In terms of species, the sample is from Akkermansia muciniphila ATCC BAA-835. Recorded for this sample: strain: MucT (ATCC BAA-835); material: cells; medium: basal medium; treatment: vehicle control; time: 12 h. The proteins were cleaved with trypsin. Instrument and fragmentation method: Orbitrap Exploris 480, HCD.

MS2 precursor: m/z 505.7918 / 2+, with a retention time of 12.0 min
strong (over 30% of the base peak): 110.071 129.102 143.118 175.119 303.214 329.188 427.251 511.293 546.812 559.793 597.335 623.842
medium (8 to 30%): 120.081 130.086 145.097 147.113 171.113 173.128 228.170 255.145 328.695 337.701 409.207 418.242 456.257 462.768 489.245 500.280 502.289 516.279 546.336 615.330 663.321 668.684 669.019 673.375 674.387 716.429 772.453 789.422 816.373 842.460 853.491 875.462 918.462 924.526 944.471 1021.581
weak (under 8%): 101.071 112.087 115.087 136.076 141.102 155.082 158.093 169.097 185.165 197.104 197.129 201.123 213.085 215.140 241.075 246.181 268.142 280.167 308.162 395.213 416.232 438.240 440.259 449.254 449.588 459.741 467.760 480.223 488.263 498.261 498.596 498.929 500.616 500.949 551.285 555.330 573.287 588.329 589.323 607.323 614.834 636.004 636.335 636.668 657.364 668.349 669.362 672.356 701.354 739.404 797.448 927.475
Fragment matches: 175.119 is y1; 797.448 is y7; 456.257 is b4; 555.330 is b5; 739.404 is b7; 158.093 is y1-NH3; 255.145 is y2-NH3; 197.104 is b2-NH3; 438.240 is b4-H2O; 112.087 is imm. R-NH3
Best hit: GRELVPSPR, probability 0.90
Calculated monoisotopic mass: 1009.5669 Da
Precursor error: +2.1 ppm
Protein match: Cytochrome c domain-containing protein (Amuc_1876, B2UN79)
Order not shown by the fragments: G1-R2, E3-L4, P6-S7
Likely interfering peptide: GLVKSLEDQKDKR, charge 3, m/z 505.95; its peaks: 171.113 is b2; 303.214 is y2; 418.242 is y3; 546.336 is y4; 789.422 is y6; 842.460 is b8; 918.462 is y7